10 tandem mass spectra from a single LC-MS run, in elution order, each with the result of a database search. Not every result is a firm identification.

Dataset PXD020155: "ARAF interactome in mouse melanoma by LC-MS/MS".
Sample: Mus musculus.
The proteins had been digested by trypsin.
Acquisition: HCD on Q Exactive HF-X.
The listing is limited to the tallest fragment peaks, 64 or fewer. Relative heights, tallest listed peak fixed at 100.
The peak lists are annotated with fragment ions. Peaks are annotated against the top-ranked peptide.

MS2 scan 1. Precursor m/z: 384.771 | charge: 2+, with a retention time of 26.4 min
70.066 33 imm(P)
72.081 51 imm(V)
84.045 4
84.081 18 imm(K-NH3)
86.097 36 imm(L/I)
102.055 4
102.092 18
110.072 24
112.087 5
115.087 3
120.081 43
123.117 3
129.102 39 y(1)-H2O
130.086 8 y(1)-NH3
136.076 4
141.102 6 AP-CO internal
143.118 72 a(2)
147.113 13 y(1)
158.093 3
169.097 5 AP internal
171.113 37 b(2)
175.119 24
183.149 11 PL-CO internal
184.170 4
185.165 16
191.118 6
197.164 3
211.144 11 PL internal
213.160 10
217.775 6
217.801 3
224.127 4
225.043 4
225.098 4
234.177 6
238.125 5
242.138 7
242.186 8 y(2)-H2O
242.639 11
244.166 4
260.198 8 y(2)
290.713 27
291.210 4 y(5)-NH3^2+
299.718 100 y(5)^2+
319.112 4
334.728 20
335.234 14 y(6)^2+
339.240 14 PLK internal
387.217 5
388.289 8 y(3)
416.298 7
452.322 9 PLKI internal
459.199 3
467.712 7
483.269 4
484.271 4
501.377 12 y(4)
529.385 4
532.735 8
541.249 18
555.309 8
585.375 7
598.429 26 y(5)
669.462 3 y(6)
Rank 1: VAPLKIK, fairly high, 95%
Modified residues: none | Cleavages seen: 6 of 6 | Protein: Chromodomain-helicase-DNA-binding protein 4 (Chd4, Q6PDQ2) | Precursor neutral mass: 767.527 Da | Residues whose order the peaks leave open: none

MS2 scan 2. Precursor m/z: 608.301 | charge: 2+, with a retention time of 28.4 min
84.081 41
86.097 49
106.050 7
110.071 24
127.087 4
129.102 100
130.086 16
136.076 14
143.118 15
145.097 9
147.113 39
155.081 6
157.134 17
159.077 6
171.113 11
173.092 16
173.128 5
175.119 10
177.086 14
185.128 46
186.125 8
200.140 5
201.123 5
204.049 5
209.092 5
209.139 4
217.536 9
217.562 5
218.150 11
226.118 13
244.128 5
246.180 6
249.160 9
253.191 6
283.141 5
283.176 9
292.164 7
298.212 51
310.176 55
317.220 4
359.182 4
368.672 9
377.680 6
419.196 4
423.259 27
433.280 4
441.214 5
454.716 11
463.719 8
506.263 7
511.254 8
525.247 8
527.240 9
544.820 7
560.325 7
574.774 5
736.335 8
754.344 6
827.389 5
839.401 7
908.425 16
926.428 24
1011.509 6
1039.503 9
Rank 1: unidentified
Precursor neutral mass: 1214.587 Da

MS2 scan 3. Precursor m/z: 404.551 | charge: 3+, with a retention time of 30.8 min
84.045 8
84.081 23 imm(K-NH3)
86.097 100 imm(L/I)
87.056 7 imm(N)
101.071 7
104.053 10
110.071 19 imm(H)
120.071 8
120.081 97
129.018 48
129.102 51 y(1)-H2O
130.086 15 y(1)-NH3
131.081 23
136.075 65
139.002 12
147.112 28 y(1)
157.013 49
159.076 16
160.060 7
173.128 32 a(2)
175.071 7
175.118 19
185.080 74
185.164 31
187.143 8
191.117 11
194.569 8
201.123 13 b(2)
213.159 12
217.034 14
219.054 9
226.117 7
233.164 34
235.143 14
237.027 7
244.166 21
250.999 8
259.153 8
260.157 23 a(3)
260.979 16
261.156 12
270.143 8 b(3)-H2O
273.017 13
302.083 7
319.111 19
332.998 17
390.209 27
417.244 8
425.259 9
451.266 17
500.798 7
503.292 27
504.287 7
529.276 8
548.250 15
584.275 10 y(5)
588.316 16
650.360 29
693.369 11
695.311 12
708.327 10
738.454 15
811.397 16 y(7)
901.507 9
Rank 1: LSSLNLDNHAK, medium, 65%
Precursor neutral mass: 1210.631 Da

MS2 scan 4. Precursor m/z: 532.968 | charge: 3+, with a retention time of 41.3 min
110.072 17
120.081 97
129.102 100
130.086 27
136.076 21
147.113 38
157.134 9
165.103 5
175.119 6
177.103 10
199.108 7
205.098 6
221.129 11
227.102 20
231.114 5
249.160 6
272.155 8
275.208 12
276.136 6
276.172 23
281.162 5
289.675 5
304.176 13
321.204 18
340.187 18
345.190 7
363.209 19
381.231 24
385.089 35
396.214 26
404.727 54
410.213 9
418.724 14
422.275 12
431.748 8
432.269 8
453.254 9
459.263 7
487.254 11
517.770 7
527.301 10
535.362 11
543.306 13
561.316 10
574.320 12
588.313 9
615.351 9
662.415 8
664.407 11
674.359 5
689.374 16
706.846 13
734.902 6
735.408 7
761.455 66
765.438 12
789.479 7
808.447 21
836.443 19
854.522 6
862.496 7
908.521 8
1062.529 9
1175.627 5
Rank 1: none found
Precursor neutral mass: 1595.882 Da

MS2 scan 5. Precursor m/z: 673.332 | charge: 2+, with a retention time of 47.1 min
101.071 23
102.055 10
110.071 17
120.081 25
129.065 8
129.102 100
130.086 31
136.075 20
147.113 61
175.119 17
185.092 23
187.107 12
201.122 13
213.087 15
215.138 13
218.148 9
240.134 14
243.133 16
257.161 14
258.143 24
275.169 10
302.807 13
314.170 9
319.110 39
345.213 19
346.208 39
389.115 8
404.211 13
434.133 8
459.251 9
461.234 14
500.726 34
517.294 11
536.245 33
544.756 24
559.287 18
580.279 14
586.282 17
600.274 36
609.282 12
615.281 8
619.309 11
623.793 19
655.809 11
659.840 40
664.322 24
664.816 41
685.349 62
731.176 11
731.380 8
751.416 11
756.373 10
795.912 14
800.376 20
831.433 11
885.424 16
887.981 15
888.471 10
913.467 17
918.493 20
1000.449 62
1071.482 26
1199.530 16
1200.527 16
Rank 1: no peptide assigned
Precursor neutral mass: 1344.649 Da

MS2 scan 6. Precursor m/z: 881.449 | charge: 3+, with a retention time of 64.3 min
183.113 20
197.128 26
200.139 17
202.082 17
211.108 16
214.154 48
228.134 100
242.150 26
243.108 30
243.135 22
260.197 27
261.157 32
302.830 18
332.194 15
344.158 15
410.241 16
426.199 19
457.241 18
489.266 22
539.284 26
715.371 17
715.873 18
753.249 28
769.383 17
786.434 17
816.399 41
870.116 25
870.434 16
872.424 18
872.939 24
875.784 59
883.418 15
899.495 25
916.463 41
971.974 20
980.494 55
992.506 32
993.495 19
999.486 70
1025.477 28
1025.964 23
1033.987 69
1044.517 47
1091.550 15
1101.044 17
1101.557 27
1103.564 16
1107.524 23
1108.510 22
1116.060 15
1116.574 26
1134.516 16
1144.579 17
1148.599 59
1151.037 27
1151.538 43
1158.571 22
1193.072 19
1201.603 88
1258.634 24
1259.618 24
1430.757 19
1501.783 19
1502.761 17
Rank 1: no reliable match
Precursor neutral mass: 2641.325 Da

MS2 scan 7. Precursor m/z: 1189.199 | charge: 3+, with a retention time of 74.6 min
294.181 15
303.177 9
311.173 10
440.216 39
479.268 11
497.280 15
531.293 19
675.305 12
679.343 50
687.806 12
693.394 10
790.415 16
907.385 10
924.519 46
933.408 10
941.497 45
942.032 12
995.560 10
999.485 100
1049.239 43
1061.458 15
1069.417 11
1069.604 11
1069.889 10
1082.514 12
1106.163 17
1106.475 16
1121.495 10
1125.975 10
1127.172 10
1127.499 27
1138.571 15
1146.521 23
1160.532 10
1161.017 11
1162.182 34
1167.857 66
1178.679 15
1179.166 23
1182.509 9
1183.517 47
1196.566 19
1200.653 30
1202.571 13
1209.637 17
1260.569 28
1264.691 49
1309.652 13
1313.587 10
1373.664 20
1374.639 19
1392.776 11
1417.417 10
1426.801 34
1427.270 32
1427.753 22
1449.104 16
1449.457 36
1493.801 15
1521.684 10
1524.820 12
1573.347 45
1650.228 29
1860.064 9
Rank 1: unknown
Precursor neutral mass: 3564.575 Da

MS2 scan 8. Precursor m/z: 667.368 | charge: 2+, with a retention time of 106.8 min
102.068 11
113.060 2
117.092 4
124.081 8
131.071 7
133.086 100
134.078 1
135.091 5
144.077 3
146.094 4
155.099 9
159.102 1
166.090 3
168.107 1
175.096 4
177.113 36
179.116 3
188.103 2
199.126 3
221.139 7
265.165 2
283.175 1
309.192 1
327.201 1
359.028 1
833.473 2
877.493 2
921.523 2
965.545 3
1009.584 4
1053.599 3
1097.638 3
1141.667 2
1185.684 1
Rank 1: unassigned
Precursor neutral mass: 1332.721 Da

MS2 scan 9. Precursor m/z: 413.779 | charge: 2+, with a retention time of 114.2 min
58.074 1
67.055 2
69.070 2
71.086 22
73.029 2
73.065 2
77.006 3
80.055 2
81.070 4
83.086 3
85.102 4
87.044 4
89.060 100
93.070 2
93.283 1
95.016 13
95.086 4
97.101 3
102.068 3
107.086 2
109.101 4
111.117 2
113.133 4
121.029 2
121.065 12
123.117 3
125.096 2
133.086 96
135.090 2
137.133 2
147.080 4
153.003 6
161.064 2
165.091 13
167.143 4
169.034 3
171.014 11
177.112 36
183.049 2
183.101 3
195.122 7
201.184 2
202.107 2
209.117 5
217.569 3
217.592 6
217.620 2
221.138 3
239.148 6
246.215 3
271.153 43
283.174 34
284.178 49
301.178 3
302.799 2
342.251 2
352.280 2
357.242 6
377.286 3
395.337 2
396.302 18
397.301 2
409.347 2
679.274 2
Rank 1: unidentified
Precursor neutral mass: 825.543 Da

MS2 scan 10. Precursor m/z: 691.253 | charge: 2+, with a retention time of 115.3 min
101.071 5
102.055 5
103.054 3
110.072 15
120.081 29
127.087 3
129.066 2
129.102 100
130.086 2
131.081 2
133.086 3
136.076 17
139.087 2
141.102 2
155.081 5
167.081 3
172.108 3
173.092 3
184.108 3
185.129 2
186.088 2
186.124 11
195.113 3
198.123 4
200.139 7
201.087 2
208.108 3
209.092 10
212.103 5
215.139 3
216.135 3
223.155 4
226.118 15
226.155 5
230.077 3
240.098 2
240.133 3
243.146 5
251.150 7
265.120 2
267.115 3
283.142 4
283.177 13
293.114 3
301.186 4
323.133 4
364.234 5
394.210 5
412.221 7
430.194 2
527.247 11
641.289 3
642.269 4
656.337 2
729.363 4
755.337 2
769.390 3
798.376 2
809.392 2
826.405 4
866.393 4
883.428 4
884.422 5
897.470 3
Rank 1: no confident match
Precursor neutral mass: 1380.491 Da